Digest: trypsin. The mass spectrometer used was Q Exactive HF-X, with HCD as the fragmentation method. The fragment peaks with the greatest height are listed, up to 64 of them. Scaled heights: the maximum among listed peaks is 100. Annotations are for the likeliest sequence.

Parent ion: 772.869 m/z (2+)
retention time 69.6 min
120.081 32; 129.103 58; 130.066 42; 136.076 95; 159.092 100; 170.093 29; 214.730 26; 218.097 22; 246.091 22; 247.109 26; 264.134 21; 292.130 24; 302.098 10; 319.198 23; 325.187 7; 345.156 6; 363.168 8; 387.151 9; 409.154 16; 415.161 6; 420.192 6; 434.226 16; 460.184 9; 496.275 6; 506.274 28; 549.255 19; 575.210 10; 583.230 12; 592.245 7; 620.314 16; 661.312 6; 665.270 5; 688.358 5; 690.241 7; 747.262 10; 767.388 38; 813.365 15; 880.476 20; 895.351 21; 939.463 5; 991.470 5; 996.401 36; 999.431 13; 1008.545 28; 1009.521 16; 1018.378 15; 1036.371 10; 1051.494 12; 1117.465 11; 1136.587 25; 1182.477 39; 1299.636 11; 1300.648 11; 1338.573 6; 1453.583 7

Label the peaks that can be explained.
506.274 → y4
620.314 → y5 +N
767.388 → y6 +F
880.476 → y7 +I
1008.545 → y8 +Q
1136.587 → y9 +Q
1299.636 → y10 +Y
246.091 → b2 +NM
409.154 → b3 +Y
665.270 → b5 +QQ
218.097 → a2
420.192 → internal YQQ
120.081 → imm. F
136.076 → imm. Y
1300.648 → y10 iso1

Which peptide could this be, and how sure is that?
1) NMYQQIFNPSFR (prob. 0.99)

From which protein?
E3 ubiquitin-protein ligase, putative (PF3D7_1004300, Q8IJZ4), residues 162 to 173.